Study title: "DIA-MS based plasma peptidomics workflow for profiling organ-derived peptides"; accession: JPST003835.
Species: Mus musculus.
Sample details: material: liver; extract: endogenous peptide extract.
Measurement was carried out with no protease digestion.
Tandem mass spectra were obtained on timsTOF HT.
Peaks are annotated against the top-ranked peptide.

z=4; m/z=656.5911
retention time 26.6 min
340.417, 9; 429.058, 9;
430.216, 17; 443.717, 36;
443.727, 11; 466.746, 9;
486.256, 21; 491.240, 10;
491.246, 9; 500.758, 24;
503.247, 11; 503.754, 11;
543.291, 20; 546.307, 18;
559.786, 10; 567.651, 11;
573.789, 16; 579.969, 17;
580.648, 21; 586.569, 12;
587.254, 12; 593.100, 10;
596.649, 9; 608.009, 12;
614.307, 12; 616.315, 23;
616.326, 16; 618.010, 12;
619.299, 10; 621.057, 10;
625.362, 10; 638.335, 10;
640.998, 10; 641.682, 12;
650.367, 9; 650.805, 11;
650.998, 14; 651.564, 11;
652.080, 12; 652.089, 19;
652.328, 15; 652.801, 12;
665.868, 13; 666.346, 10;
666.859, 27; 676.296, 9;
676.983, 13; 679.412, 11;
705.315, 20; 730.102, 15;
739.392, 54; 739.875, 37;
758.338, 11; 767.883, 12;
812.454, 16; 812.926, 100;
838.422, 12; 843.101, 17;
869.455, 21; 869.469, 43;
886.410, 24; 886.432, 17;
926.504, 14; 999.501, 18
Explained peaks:
ion	m/z
y(6)	705.315
y(8)²⁺	466.746
y(11)²⁺	616.326
y(12)²⁺	665.868
y(13)²⁺	739.392
y(14)²⁺	812.926
y(15)²⁺	869.469
b(8)	886.410
b(8)²⁺	443.717
b(9)	999.501
b(10)²⁺	573.789
b(9)-H2O²⁺	491.246
parent-H2O⁴⁺	652.089
parent-NH3⁴⁺	652.328
Best candidate: PSKESDELIFFVNGKKVTERNAD
Confidence: highly likely, 90%
Mods: none; Elemental formula: C115H183N31O39; Precursor error: +2.4 ppm; Cleavages seen: 7 of 22; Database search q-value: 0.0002; Taxon: Mus musculus; Precursor neutral mass: 2622.335 Da; Order taken from the database: P1-L8, N13-K15, K16-V17, T18-D23